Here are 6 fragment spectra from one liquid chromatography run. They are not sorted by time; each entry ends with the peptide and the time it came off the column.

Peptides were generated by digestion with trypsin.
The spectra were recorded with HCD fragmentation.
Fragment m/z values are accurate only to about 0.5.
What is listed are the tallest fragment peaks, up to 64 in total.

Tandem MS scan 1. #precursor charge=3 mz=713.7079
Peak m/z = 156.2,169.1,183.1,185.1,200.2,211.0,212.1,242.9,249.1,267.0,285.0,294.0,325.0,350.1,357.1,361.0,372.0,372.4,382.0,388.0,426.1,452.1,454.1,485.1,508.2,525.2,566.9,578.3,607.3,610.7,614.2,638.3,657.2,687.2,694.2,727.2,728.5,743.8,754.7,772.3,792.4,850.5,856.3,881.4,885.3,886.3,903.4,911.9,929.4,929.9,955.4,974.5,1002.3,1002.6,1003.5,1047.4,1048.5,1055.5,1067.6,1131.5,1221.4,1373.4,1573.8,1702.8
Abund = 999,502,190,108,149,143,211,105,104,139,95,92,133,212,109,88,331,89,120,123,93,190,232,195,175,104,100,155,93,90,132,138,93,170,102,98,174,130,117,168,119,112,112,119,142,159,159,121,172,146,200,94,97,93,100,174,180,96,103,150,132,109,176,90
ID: APLPNLEALHQVEIELSEH
Match confidence: near certain, 99%
Assigned peaks: 156.2 [y1], 169.1 [b2], 372.0 [y3], 955.4 [y8], 485.1 [y4], 929.4 [y16^2], 578.3 [a6], 267.0 [y2-18], 614.2 [y5], 881.4 [y15^2], 856.3 [y7], 727.2 [y6], 285.0 [y2], 610.7 [y10^2]
Eluted at 81.6 min

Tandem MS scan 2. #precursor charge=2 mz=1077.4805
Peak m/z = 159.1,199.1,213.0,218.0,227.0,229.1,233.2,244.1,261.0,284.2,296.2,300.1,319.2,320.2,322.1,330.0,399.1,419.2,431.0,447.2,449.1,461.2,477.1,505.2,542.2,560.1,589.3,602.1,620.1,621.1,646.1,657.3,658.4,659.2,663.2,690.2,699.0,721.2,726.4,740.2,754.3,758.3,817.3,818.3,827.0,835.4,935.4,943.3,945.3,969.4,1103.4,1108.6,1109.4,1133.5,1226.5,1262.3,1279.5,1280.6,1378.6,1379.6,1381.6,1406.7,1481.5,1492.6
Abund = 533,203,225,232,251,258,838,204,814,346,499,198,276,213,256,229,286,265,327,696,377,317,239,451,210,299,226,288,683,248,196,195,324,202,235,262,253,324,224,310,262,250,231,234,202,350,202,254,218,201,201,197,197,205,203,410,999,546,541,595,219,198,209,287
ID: DTPYWLVGNSWNTDWGDK
Match confidence: near certain, 99%
Assigned peaks: 1279.5 [y11], 620.1 [y5], 1280.6 [y11 iso1], 1378.6 [y12], 159.1 [immonium W], 296.2 [b3-18], 505.2 [y4], 449.1 [a4], 835.4 [y7], 721.2 [y6], 319.2 [y3], 758.3 [b6-18], 621.1 [y5 iso1], 477.1 [b4], 663.2 [b5], 818.3 [y7-17], 817.3 [y7-18], 1133.5 [b10], 244.1 [y2-18], 199.1 [b2-18], 969.4 [y16^2], 1108.6 [y9]
Eluted at 76.7 min

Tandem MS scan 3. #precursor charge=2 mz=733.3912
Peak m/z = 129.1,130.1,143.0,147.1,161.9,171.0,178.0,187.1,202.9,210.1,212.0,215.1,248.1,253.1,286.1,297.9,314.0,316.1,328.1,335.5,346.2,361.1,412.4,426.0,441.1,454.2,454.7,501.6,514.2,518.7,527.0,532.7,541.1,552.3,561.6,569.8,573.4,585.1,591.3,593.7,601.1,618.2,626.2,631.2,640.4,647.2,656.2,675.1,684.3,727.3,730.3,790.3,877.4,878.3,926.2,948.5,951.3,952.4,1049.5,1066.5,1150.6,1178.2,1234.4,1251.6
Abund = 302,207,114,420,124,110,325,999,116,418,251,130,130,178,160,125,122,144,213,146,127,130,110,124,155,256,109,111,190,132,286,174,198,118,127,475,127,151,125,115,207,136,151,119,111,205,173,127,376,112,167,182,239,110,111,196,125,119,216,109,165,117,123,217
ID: TLTTTASSQDVTLK
Match confidence: near certain, 99%
Assigned peaks: 187.1 [a2], 147.1 [y1], 129.1 [y1-18], 877.4 [y8], 1251.6 [y12], 1049.5 [y10], 948.5 [y9], 790.3 [y7], 1150.6 [y11], 316.1 [b3], 361.1 [y3], 215.1 [b2], 878.3 [y8 iso1]
Eluted at 37.5 min

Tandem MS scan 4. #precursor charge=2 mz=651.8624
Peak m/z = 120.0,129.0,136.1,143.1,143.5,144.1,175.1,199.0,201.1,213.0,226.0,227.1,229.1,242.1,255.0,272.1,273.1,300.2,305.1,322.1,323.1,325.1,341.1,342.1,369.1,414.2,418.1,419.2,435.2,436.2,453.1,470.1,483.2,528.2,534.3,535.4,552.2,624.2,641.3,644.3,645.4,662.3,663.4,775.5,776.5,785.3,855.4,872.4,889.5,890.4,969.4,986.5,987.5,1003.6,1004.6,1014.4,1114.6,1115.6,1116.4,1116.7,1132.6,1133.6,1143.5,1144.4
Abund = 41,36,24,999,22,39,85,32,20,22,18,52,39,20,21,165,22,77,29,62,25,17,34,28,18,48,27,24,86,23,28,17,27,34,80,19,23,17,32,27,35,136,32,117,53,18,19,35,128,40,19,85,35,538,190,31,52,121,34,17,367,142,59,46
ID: (+57.02)-IENNLQVLFR
Match confidence: very likely, 85%
Competing matches: anything else (long shot, 15%)
Assigned peaks: 143.1 [a1], 1003.6 [y8], 1132.6 [y9], 1004.6 [y8 iso1], 272.1 [a2], 1133.6 [y9 iso1], 662.3 [y5], 889.5 [y7], 1115.6 [y9-17], 775.5 [y6], 435.2 [y3], 175.1 [y1], 986.5 [y8-17], 534.3 [y4], 300.2 [b2], 322.1 [y2], 776.5 [y6 iso1], 1114.6 [y9-18], 414.2 [b3], 120.0 [immonium F], 890.4 [y7 iso1], 872.4 [y7-17], 645.4 [y5-17], 987.5 [y8-17 iso1], 528.2 [b4], 1116.4 [y9-17 iso1], 663.4 [y5 iso1], 641.3 [b5], 305.1 [y2-17], 436.2 [y3 iso1], 535.4 [y4 iso1]
Eluted at 64.8 min

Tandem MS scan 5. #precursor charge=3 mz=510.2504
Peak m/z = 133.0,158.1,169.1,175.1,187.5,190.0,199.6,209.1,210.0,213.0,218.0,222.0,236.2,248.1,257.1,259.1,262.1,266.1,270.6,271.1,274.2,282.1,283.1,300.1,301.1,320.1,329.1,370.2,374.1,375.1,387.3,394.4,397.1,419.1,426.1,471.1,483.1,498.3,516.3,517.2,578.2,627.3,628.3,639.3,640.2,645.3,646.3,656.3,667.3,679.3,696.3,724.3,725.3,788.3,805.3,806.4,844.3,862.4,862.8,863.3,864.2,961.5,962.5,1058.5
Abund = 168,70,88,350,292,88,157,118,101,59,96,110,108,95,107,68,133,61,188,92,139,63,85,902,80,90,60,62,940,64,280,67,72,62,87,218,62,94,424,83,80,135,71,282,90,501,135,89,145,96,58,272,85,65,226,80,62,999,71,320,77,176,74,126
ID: (+57.02)-C(+57.02)RPPVGC(+57.02)EELVR
Match confidence: very likely, 90%
Assigned peaks: 862.4 [y7], 374.1 [b2], 645.3 [y5], 516.3 [y4], 175.1 [y1], 187.5 [b2^2], 639.3 [a5], 387.3 [y3], 724.3 [b6], 805.3 [y6], 471.1 [b3], 961.5 [y8], 667.3 [b5], 274.2 [y2], 627.3 [y5-18], 646.3 [y5 iso1], 1058.5 [y9], 236.2 [b3^2], 218.0 [b1], 498.3 [y4-18 or b8-18^2], 656.3 [y11^2], 190.0 [a1], 725.3 [b6 iso1], 517.2 [y4 iso1], 578.2 [y10^2], 806.4 [y6 iso1], 962.5 [y8 iso1], 158.1 [y1-17], 788.3 [y6-17], 375.1 [b2 iso1], 844.3 [y7-18], 370.2 [y3-17]
Eluted at 38.1 min

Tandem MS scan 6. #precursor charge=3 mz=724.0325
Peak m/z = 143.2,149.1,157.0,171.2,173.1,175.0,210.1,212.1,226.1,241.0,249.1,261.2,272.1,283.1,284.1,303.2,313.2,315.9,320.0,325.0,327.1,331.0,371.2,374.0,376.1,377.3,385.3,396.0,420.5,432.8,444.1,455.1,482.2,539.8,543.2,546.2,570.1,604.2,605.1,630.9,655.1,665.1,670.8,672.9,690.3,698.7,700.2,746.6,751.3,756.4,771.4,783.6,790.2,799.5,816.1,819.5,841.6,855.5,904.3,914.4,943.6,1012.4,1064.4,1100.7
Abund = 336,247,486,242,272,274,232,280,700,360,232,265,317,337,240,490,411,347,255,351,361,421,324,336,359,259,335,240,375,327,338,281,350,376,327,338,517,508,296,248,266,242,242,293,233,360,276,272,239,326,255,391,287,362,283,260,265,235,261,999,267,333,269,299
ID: AVTIWELINSEYFTAEQR
Match confidence: near certain, 99%
Assigned peaks: 914.4 [y7], 604.2 [y5], 303.2 [y2], 143.2 [a2], 385.3 [b4], 272.1 [b3], 700.2 [b6], 175.0 [y1], 171.2 [b2], 751.3 [y6]
Eluted at 92.9 min